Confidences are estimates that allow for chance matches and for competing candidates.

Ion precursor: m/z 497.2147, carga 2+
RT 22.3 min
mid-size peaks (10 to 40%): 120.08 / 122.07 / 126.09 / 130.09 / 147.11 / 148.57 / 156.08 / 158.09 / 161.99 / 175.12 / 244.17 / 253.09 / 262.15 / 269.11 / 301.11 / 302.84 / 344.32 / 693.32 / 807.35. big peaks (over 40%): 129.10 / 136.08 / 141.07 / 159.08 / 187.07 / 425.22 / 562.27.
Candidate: GENMHYSR, almost certain
Chemical formula: C40H60N14O14S | Theoretical neutral mass: 992.4134 Da | Precursor mass error: +1.4 ppm | Explained intensity: 56% | Cleavages seen: 6 of 7 | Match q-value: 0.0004 | Precursor neutral mass: 992.415 Da | Peptide ends: one end was not made by the enzyme | Residues the ladder does not order: G1-E2
Matched peaks: 136.08 is Imm-Y, 158.09 is y1-17, 159.08 is a2, 175.12 is y1, 187.07 is b2, 262.15 is y2, 269.11 is int MH, 301.11 is b3, 425.22 is y3, 562.27 is y4, 693.32 is y5, 807.35 is y6

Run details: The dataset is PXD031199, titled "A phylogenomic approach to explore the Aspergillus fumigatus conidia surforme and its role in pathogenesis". Cleavage enzyme: trypsin. Data acquired on Q Exactive HF.